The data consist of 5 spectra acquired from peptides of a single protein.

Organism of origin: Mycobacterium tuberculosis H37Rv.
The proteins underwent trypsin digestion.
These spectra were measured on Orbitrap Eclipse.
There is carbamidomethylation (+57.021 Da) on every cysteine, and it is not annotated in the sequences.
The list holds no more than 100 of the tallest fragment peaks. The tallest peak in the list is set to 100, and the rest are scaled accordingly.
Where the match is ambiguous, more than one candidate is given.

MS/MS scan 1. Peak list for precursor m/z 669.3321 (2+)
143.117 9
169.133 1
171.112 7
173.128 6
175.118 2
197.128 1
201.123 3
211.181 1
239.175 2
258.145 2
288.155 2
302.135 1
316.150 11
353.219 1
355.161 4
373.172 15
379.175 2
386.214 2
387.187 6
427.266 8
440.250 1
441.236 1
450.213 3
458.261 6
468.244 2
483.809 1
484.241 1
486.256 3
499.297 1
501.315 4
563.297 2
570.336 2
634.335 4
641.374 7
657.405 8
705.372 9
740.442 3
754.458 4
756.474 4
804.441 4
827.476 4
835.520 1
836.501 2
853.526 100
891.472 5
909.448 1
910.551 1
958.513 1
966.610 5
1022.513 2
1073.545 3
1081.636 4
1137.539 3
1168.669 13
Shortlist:
1. SLDMSVAALAGM(+15.99)R | confident, 99%
Peak annotations: 173.13 (a2), 175.12 (y1), 201.12 (b2), 288.16 (a3), 316.15 (b3), 379.18 (y3), 386.21 (y4-CH4SO), 450.21 (y4), 499.30 (y5-CH4SO), 563.30 (y5), 570.34 (y6-CH4SO), 634.34 (y6), 641.37 (y7-CH4SO), 705.37 (y7), 740.44 (y8-CH4SO), 804.44 (y8), 827.48 (y9-CH4SO), 891.47 (y9), 958.51 (y10-CH4SO), 1022.51 (y10), 1073.55 (y11-CH4SO), 1137.54 (y11)
Another precursor seems to contribute: AVSDIPVGVGLGVR/2 at m/z 669.89, with 171.11 (b2), 258.15 (b3), 373.17 (b4), 486.26 (b5), 501.32 (y5), 657.41 (y7), 756.47 (y8), 853.53 (y9), 966.61 (y10), 1081.64 (y11), 1168.67 (y12)

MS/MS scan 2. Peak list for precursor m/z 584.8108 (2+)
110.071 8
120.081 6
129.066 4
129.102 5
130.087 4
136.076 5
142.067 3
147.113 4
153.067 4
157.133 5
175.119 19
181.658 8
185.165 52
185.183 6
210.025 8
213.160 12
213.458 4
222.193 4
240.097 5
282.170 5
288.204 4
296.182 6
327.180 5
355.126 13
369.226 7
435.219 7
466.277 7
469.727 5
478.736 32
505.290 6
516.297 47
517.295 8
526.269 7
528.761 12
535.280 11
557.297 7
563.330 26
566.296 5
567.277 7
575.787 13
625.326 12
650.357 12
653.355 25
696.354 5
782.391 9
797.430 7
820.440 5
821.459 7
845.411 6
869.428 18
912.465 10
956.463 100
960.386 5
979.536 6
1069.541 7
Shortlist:
1. VISSEHPMLR | confident, 99%
Peak annotations: 110.07 (immonium H), 175.12 (y1), 185.17 (a2), 213.16 (b2), 288.20 (y2), 327.18 (y5^2), 435.22 (y7^2), 469.73 (y8-H2O^2), 478.74 (y8^2), 516.30 (y4), 526.27 (y9-H2O^2), 535.28 (y9^2), 653.36 (y5), 782.39 (y6), 869.43 (y7), 956.46 (y8), 1069.54 (y9)

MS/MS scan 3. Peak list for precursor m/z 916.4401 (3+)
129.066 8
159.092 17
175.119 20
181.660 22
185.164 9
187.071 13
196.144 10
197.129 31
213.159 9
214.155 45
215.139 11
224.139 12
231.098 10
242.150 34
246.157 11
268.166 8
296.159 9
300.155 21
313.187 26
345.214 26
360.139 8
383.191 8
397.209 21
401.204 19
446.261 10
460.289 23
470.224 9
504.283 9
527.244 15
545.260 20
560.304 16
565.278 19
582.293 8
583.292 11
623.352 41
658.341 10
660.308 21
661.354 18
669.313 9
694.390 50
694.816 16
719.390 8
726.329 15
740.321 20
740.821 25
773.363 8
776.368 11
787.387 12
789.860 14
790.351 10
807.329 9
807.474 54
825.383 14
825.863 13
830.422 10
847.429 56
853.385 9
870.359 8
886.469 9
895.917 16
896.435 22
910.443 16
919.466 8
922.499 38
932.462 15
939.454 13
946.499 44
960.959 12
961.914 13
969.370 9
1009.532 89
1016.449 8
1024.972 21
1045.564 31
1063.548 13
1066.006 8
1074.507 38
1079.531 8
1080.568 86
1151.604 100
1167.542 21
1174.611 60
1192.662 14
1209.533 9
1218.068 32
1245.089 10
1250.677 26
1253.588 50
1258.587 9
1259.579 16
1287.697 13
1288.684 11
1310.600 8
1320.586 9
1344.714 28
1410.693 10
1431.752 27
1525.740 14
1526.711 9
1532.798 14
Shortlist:
1. QLATWVEEHQDCVAASDLAYTLAR | confident, 99%
Peak annotations: 159.09 (immonium W), 175.12 (y1), 197.13 (int(TL-H2O)), 214.16 (a2), 215.14 (int(TL)), 224.14 (b2-H2O), 242.15 (b2), 246.16 (y2), 296.16 (b3-NH3), 300.16 (int(DLA)), 313.19 (b3), 397.21 (b4-NH3), 460.29 (y4), 583.29 (b5-NH3), 623.35 (y5), 660.31 (b11-H2O^2), 669.31 (b11^2), 694.39 (y6), 740.32 (b12-H2O^2), 740.82 (b12-H2O^2 13C), 789.86 (b13-H2O^2), 790.35 (b13-NH3^2), 807.47 (y7), 825.86 (b14-NH3^2), 910.44 (precursor-H2O^3), 922.50 (y8), 939.45 (b8-H2O), 961.91 (b17-H2O^2), 1009.53 (y9), 1016.45 (y18-NH3^2), 1024.97 (y18^2), 1063.55 (y10-NH3), 1074.51 (y19^2), 1080.57 (y10), 1151.60 (y11), 1167.54 (y20^2), 1218.07 (y21^2), 1250.68 (y12), 1253.59 (y22^2), 1320.59 (b11-NH3), 1410.69 (y13), 1525.74 (y14)

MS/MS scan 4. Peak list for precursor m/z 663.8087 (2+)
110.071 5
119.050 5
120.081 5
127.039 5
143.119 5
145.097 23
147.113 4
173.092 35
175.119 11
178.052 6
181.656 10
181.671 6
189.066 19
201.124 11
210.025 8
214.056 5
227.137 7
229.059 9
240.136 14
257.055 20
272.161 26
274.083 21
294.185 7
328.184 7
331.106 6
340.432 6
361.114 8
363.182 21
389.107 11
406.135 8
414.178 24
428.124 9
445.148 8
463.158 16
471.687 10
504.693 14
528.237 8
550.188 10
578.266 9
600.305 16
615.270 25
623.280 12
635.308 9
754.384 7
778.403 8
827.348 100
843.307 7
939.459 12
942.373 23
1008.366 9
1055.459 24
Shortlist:
1. TAVLDPDHDGMR | confident, 99%
Peak annotations: 110.07 (immonium H), 145.10 (a2), 173.09 (b2), 175.12 (y1), 272.16 (b3), 328.18 (int(VLD)), 363.18 (y3), 414.18 (y7^2), 471.69 (y8^2), 528.24 (y9^2), 615.27 (y5), 827.35 (y7), 942.37 (y8), 1055.46 (y9)

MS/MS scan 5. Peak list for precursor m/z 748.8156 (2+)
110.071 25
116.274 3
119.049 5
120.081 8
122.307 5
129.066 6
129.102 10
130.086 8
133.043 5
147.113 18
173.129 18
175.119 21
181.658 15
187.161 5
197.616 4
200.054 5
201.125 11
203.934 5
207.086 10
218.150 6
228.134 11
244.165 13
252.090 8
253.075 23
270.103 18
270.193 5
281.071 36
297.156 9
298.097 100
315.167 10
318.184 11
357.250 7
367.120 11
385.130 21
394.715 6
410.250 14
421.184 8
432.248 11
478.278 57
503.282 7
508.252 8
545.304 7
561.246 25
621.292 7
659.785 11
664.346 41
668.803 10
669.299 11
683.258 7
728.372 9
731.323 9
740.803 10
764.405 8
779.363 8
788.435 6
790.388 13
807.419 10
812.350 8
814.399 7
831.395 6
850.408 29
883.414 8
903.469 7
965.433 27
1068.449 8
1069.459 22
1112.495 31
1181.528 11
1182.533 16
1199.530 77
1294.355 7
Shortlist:
1. CHSFDADADGFVR | confident, 99%
Peak annotations: 110.07 (immonium H), 120.08 (immonium F), 133.04 (a1), 175.12 (y1), 270.10 (a2), 298.10 (b2), 367.12 (b3-H2O), 385.13 (b3), 478.28 (y4), 659.79 (y12-H2O^2), 664.35 (y6), 668.80 (y12^2), 669.30 (y12^2 13C), 779.36 (y7), 850.41 (y8), 965.43 (y9), 1112.50 (y10), 1181.53 (y11-H2O), 1182.53 (y11-H2O 13C), 1199.53 (y11)

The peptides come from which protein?
Probable multifunctional mycocerosic acid synthase membrane-associated Mas (mas, I6Y231).